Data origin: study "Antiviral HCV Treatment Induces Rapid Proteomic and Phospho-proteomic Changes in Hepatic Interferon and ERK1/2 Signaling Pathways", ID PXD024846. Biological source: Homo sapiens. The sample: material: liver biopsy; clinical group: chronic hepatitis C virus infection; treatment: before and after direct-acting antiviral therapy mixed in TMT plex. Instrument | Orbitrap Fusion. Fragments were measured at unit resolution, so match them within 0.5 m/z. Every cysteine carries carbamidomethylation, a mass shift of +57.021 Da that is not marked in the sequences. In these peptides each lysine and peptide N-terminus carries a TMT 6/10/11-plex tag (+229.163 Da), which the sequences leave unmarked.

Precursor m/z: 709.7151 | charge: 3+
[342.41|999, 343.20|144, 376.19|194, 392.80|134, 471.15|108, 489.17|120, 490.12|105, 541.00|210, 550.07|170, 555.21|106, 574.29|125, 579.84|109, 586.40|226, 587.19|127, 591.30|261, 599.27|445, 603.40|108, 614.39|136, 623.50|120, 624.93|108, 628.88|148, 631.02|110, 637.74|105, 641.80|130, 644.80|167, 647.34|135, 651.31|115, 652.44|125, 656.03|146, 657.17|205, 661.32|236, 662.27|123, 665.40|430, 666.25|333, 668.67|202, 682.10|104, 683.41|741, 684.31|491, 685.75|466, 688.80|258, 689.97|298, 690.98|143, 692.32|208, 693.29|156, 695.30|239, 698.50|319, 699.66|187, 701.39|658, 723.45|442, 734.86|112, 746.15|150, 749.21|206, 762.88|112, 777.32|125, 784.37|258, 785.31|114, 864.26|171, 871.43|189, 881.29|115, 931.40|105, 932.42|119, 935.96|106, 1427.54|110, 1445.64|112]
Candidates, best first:
* CALSS(ph)PSLAFTPPIK - favoured
* CALSSPS(ph)LAFTPPIK - outside chance
Same sequence; the site is what is uncertain.
Taxon: Homo sapiens
Annotation for the leading candidate:
342.41,y4(2+)
376.19,y1
392.80,y5(2+)
489.17,y2
574.29,b3
586.40,y3
599.27,b9(2+)
623.50,b10-H3PO4(2+)
661.32,b4
662.27,b4 iso1
665.40,y4-H2O
683.41,y4
777.32,y12(2+)
784.37,y5
785.31,y5 iso1
931.40,y6